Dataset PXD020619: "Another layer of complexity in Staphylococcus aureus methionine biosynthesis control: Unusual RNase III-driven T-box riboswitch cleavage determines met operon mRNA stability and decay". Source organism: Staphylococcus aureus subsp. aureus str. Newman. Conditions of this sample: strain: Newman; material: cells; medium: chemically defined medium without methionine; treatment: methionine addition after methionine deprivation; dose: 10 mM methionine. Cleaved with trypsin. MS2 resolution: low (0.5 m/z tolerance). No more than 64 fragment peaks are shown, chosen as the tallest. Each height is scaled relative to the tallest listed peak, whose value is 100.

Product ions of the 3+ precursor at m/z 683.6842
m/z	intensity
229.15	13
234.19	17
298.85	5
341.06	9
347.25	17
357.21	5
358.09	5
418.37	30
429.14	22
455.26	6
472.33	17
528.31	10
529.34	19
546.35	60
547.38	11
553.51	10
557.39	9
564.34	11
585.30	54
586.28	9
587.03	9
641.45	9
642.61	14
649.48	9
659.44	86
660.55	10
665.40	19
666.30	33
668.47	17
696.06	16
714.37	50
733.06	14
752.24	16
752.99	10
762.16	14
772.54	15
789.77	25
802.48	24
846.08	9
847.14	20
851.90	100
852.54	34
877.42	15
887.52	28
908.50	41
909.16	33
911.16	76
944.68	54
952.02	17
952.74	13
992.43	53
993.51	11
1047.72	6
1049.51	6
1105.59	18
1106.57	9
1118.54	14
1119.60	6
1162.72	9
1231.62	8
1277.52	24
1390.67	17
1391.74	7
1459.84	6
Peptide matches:
1. DLQDIEYDLGDLLQAISK (confidence 99%)
Modifications: none | Molecular formula: C90H145N21O33 | Explained intensity: 75% | From protein: tRNA-2-methylthio-N(6)-dimethylallyladenosine synthase (miaB, A6QGJ1) | Order not fixed by the main ion series: D1-L2
Ions assigned:
234.19 y2
347.25 y3
418.37 y4
546.35 y5
659.44 y6
772.54 y7
887.52 y8
944.68 y9
587.03 y11^2+
668.47 y12^2+
733.06 y13^2+
789.77 y14^2+
847.14 y15^2+
911.16 y16^2+
229.15 b2
357.21 b3
472.33 b4
585.30 b5
714.37 b6
877.42 b7
992.43 b8
1105.59 b9
553.51 b9^2+
1277.52 b11
1390.67 b12
696.06 b12^2+
851.90 b15^2+
908.50 b16^2+
952.02 b17^2+
528.31 y5-H2O
641.45 y6-H2O
455.26 b4-NH3
529.34 y10^2+ or y5-NH3
547.38 y5 isotope
586.28 b5 isotope
660.55 y6 isotope
993.51 b8 isotope
1106.57 b9 isotope
1391.74 b12 isotope